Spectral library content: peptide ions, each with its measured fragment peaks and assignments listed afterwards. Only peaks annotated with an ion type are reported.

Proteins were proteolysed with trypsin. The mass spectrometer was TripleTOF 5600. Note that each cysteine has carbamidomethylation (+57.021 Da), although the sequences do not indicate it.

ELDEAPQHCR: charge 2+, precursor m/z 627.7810
m/z=110.072 | intensity=0.127 | annotation=H immonium / m/z=225.123 | intensity=0.165 | annotation=b2-H2O / m/z=245.077 | intensity=0.216 | annotation=internal-DE
m/z=298.095 | intensity=0.102 | annotation=internal-HC / m/z=316.113 | intensity=0.145 | annotation=internal-DEA / m/z=335.149 | intensity=0.267 | annotation=y2
m/z=340.150 | intensity=0.233 | annotation=b3-H2O / m/z=455.181 | intensity=0.089 | annotation=y3-NH3 / m/z=472.211 | intensity=0.065 | annotation=y3
m/z=600.267 | intensity=0.064 | annotation=y4 / m/z=619.276 | intensity=0.135 | annotation=prec-NH3(2+) / m/z=697.314 | intensity=1.000 | annotation=y5
m/z=768.352 | intensity=0.318 | annotation=y6 / m/z=879.386 | intensity=0.038 | annotation=y7-H2O / m/z=897.400 | intensity=0.136 | annotation=y7
m/z=1012.409 | intensity=0.169 | annotation=y8
Est. probability: 0.99